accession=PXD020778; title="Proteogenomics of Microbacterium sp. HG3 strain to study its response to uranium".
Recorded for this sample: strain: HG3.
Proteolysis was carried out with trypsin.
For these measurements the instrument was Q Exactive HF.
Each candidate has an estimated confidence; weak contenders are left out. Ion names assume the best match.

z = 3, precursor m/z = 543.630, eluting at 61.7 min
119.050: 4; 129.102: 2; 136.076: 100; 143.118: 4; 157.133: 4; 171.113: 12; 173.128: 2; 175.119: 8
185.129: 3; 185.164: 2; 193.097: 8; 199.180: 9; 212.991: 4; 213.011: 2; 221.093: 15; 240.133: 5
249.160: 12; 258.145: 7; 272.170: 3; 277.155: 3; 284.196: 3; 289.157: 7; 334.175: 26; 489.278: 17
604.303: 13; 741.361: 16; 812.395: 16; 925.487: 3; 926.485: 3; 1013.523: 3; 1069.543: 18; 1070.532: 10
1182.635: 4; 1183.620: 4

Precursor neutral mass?
1627.868 Da, where the mass equals 3 times (m/z − 1.00728).

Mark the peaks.
immonium Y at 136.076, a2 at 143.118, internal LA-CO at 157.133, b2 at 171.113, y1 at 175.119, internal LA at 185.129, internal GY-CO at 193.097, internal GY at 221.093, internal IGS-H2O at 240.133, internal YL-CO at 249.160, internal IGS at 258.145, internal YL at 277.155, internal LIG at 284.196, y2 at 289.157, b3 at 334.175, y4 at 489.278, y5 at 604.303, y6 at 741.361, y7 at 812.395, y8 at 925.487, y8 iso1 at 926.485, y10 at 1069.543, y11 at 1182.635

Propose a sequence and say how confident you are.
IGYLIGSLAHDSINR, 0.99

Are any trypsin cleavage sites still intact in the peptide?
None present.

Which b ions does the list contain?
b2 and b3.

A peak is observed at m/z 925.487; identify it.
The peak at m/z 925.487 comes from y8, that is, the last 8 residues (LAHDSINR), charge 1+.

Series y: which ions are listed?
y1, y2, y4, y5, y6, y7, y8, y10 and y11.